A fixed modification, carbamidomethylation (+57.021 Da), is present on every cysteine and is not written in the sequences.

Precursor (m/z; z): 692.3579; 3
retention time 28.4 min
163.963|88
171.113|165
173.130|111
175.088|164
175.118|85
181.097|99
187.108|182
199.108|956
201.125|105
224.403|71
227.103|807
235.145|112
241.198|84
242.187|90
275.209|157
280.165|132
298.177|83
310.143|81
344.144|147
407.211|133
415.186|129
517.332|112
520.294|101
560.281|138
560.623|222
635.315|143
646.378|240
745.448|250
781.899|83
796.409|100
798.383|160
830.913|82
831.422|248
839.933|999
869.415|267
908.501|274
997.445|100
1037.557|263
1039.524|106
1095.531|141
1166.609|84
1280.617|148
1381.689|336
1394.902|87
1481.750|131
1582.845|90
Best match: GLPEPTVTNEEYVEELKK (very strong, 99%)
Error: +2.3 ppm; Share of listed intensity explained: 38%; Bonds covered: 10 of 17; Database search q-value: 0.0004; Precursor neutral mass: 2074.052 Da; Residues the ladder does not order: G1-L2, P3-E4, P5-V7, T8-N9, E15-L16
Identified fragments:
y2: 275.209
y4: 517.332
y5: 646.378
y6: 745.448
y7: 908.501
y8: 1037.557
y9: 1166.609
y11: 1381.689
y14^2: 839.933
b2: 171.113
y14-NH3^2: 831.422
internal PTV-H2O: 280.165
internal PTV: 298.177

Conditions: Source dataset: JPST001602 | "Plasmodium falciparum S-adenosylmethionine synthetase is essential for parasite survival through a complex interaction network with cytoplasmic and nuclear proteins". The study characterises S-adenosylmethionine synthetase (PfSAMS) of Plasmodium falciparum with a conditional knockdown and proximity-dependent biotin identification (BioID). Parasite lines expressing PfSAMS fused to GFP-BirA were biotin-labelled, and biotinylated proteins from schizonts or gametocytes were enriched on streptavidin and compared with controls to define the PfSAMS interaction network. Recorded for this sample: organism: Plasmodium falciparum; strain: NF54; extract: streptavidin pull-down of biotinylated proteins; method: nanoLC-MS/MS Orbitrap Exploris 480 DDA positive mode. Peptides were generated by digestion with trypsin. Which fragmentation method? HCD.